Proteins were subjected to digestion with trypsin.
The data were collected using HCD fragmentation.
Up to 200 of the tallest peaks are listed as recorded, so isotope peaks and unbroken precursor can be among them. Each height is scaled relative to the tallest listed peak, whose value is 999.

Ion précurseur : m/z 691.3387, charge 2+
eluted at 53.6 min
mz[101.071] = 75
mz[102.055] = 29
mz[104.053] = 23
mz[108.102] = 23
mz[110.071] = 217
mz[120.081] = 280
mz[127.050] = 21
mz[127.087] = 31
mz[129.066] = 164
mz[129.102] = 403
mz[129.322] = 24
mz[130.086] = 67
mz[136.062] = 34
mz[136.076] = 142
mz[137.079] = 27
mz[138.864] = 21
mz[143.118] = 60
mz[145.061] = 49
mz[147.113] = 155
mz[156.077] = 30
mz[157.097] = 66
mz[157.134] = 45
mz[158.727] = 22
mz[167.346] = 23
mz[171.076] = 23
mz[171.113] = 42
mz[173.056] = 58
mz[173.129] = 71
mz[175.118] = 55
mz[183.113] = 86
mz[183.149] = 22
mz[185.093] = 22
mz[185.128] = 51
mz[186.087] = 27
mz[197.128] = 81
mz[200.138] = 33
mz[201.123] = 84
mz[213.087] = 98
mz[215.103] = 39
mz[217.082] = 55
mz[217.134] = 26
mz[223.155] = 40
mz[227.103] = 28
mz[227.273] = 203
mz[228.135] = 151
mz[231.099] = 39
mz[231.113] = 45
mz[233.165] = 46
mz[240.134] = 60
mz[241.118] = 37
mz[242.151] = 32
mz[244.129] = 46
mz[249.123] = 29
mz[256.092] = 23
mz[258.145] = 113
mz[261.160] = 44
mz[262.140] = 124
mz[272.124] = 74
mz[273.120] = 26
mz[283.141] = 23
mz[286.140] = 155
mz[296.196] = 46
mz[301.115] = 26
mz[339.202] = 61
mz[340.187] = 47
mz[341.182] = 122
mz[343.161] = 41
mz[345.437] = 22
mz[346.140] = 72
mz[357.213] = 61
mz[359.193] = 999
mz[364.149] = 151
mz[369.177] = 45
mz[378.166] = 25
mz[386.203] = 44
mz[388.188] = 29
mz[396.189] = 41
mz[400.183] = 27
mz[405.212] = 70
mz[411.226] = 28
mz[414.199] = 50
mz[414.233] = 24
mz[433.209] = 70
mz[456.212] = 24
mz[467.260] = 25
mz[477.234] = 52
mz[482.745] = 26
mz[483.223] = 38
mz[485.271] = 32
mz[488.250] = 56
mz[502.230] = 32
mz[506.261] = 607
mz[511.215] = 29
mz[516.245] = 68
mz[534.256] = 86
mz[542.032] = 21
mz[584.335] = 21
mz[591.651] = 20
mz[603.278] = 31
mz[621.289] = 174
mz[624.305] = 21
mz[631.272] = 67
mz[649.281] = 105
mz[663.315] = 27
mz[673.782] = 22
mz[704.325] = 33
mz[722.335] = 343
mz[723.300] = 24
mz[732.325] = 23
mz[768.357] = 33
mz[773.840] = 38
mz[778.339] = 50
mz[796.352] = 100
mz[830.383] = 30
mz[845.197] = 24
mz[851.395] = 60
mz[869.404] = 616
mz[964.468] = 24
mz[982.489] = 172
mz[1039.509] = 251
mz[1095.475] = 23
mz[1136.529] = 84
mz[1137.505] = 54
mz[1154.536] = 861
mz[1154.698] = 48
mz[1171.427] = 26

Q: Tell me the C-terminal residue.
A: K = lysine.

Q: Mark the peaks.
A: 147.11 [y1+ +K], 262.14 [y2+ +D], 359.19 [y3+ +P], 506.26 [y4+ +F], 621.29 [y5+ +D], 722.34 [y6+ +T], 869.40 [y7+ +F], 982.49 [y8+ +L], 1039.51 [y9+ +G], 1154.54 [y10+ +D], 129.07 [b2+ +AG], 228.14 [b3+ +V], 343.16 [b4+ +D], 400.18 [b5+ +G], 129.10 [y1-H2O+], 130.09 [y1-NH3+], 244.13 [y2-H2O+], 341.18 [y3-H2O+], 488.25 [y4-H2O+], 603.28 [y5-H2O+], 704.33 [y6-H2O+], 851.40 [y7-H2O+], 482.75 [y8-H2O++], 1136.53 [y10-H2O+], 1137.51 [y10-NH3+], 101.07 [a2+], 200.14 [a3+], 143.12 [int GL-CO], 145.06 [int DG-CO], 157.10 [int GV], 171.11 [int GL], 173.06 [int DG], 185.09 [int PD-CO], 213.09 [int PD], 215.10 [int VD], 217.08 [int TD], 231.11 [int FT-H2O], 233.17 [int LF-CO], 249.12 [int FT], 261.16 [int LF], 272.12 [int GVD], 286.14 [int DGL], 346.14 [int FTD-H2O], 364.15 [int FTD], 433.21 [int DGLF], 477.23 [int LFTD], 511.22 [int FTDF], 120.08 [imm. F]

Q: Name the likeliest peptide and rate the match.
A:
* AGVDGLFTDFPDK	99%

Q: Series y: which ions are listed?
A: y1, y2, y3, y4, y5, y6, y7, y8, y9 and y10.